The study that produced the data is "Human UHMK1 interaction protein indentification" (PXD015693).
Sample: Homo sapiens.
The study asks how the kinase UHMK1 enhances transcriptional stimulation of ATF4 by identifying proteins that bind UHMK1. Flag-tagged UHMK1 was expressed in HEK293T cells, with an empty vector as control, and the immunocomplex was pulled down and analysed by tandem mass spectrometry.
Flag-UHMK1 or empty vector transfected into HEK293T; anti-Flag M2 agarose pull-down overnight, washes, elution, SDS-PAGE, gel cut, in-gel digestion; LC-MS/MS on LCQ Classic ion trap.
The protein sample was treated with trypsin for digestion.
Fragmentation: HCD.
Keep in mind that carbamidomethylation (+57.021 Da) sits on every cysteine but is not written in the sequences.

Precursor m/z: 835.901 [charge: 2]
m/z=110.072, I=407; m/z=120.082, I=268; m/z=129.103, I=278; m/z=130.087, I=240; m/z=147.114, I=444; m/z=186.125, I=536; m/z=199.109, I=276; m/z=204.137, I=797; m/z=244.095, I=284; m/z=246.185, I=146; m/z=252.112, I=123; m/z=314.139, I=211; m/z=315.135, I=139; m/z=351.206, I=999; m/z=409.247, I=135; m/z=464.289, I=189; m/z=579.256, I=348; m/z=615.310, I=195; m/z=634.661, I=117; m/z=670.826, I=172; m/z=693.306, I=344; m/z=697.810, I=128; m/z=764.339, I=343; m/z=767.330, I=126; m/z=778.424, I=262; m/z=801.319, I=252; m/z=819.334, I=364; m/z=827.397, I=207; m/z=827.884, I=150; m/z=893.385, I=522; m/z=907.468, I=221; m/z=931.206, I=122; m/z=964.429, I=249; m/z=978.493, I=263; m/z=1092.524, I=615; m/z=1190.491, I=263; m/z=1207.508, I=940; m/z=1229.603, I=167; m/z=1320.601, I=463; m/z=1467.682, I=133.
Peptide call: [+27.9949]-AVDQHNAEAQDIFGK (prob. 80%)
Assignments: 110.072 is immonium H | 120.082 is immonium F | 129.103 is y1-H2O | 130.087 is y1-NH3 | 147.114 is y1 | 186.125 is y2-H2O | 199.109 is b2 | 204.137 is y2 | 244.095 is DQ internal | 252.112 is HN internal | 314.139 is b3 | 315.135 is NAE internal | 351.206 is y3 | 464.289 is y4 | 579.256 is b5 | 615.310 is y11++ | 670.826 is y12-NH3++ | 693.306 is b6 | 764.339 is b7 | 778.424 is y7 | 827.397 is precursor-NH3++ | 893.385 is b8 | 907.468 is y8 | 964.429 is b9 | 978.493 is y9 | 1092.524 is y10 | 1190.491 is b11-NH3 | 1207.508 is b11 | 1229.603 is y11 | 1320.601 is b12 | 1467.682 is b13